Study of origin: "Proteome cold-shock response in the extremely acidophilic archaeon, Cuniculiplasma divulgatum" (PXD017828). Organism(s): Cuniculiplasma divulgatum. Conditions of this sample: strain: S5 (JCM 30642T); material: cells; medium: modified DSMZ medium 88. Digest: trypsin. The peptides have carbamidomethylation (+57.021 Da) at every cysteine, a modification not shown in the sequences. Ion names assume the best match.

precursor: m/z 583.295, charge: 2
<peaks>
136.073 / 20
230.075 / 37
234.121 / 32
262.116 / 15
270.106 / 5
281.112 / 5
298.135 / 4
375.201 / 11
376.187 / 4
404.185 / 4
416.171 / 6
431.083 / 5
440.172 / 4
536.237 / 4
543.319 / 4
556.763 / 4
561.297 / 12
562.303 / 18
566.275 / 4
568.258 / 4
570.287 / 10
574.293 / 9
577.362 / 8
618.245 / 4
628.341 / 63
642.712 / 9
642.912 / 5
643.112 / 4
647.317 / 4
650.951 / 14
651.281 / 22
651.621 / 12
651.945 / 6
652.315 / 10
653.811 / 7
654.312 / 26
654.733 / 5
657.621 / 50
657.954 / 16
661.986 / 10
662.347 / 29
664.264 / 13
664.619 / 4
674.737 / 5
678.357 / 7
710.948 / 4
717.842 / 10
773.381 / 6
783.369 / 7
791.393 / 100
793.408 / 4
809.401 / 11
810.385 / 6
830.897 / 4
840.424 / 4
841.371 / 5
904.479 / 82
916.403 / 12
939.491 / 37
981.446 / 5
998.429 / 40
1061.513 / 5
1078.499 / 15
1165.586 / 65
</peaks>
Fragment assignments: [(561.297, "y5+"), (662.347, "y6+ +T"), (791.393, "y7+ +E"), (904.479, "y8+ +I"), (262.116, "b2+ +NF"), (375.201, "b3+ +I"), (773.381, "y7-H2O+"), (234.121, "a2+"), (574.293, "prec-H2O++"), (1165.586, "prec+")]
Proposed peptides:
1. NFIETGSEIR (probable)
PTMs: none | Molecular formula: C50H80N14O18 | Theoretical neutral mass: 1164.5775 Da | Share of listed intensity explained: 37% | Bond coverage: 4 of 9 | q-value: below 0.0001 | Observed mass: 1164.575 Da